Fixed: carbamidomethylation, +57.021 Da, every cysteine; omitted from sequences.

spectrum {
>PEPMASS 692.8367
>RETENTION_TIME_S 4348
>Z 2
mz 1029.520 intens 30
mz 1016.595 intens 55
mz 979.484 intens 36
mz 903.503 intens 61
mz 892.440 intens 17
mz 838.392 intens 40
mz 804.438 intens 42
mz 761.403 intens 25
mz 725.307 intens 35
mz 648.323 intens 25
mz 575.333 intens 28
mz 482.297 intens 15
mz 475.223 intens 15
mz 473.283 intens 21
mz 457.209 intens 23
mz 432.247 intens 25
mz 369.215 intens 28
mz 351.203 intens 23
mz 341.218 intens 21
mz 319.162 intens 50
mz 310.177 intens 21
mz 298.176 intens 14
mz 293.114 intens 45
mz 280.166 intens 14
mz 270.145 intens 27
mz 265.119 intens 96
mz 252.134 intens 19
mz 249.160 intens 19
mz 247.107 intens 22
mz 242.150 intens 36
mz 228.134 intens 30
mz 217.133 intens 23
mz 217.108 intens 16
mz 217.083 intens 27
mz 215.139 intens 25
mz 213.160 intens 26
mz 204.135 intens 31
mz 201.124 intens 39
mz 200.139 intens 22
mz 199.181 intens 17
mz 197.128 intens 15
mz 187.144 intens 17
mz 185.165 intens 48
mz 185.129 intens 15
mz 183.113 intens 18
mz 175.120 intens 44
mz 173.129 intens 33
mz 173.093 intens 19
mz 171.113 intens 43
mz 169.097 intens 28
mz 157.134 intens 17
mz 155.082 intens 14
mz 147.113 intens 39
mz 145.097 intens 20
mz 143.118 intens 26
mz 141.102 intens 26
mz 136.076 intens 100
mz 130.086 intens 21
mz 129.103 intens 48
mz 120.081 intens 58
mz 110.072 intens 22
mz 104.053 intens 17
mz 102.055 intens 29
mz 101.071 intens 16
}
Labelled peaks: 147.113 (y1), 204.135 (y2), 319.162 (y3), 432.247 (y4), 648.323 (y6), 761.403 (y7), 892.440 (y8), 979.484 (y9), 293.114 (b2), 838.392 (b7), 129.103 (y1-H2O), 130.086 (y1-NH3), 475.223 (b4-H2O), 102.055 (a1), 265.119 (a2), 104.053 (immonium M), 136.076 (immonium Y)
Match: EYLSMLTDIN(deam)GK
Match confidence: 99%
Modified residues: deamidation on N10; Formula: C60H97N13O22S; Error: -0.2 ppm; Explained intensity: 34%; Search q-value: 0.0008; Protein's organism: Mus musculus; Neutral mass: 1383.659 Da

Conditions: The study's record names Homo sapiens and Mus musculus. Digested with trypsin. The fragmentation method was HCD.